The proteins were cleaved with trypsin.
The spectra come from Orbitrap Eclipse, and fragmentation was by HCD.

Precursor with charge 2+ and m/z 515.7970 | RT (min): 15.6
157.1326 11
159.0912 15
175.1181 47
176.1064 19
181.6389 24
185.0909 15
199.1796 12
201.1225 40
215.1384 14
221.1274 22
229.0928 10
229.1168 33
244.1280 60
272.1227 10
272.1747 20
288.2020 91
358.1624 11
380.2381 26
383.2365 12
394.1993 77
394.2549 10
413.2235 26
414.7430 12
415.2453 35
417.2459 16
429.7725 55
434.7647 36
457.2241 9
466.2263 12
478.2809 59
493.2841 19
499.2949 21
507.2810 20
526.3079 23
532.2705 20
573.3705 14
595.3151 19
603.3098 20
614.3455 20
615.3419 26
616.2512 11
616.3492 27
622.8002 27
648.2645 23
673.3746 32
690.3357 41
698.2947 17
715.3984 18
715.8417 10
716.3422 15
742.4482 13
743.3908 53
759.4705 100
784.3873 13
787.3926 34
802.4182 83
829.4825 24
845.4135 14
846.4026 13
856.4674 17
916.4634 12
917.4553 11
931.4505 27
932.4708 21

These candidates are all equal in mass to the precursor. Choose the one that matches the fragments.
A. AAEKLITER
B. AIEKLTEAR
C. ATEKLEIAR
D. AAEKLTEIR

AAEKLTEIR, option D. The b and y ion matches total 5 for A, 2 for B, 2 for C and 9 for D.

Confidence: probable, 85%
Annotated peaks: 759.4705: y6, 288.2020: y2, 244.1280: a3, 743.3908: b7, 175.1181: y1, 380.2381: y6(2+), 614.3455: b6, 507.2810: p-NH3(2+), 715.3984: a7, 856.4674: b8, 417.2459: y3, 742.4482: y6-NH3, 272.1227: b3